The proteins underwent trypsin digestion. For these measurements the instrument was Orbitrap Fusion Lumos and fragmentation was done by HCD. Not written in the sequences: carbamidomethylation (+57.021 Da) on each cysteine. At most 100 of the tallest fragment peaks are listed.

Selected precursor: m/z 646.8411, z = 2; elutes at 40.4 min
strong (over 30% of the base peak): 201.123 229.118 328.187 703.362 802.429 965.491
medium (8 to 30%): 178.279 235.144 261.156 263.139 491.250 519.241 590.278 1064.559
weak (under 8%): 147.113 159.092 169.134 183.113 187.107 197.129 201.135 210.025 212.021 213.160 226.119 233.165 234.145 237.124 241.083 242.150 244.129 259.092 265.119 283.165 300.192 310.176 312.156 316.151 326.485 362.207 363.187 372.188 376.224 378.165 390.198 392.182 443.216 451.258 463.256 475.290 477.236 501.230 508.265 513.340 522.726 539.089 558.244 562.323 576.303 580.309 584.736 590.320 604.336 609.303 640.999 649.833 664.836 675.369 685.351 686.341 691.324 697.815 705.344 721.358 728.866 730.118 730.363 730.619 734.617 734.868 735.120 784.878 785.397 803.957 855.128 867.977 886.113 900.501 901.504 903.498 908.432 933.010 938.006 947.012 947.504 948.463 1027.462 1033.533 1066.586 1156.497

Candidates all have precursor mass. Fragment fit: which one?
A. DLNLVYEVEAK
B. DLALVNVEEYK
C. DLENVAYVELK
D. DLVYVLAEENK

(D)
b and y ions matched to peaks: 3 for A, 4 for B, 3 for C and 13 for D.

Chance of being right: 99%
What each peak is: y1 at 147.113; a2 at 201.123; int LV at 213.160; b2 at 229.118; int VY-CO at 235.144; int EE-H2O at 241.083; y2-NH3 at 244.129; int EE at 259.092; y2 at 261.156; int VY at 263.139; a3 at 300.192; b3-H2O at 310.176; b3 at 328.187; int VYV at 362.207; y3-H2O at 372.188; int LVY at 376.224; y3 at 390.198; int LAEE at 443.216; a4 at 463.256; int LVYV at 475.290; b4 at 491.250; y4-H2O at 501.230; y4 at 519.241; a5 at 562.323; y5 at 590.278; b5 at 590.320; y6-H2O at 685.351; y6-NH3 at 686.341; y6 at 703.362; y7-NH3 at 785.397; y7 at 802.429; y8-NH3 at 948.463; y8 at 965.491; y9 at 1064.559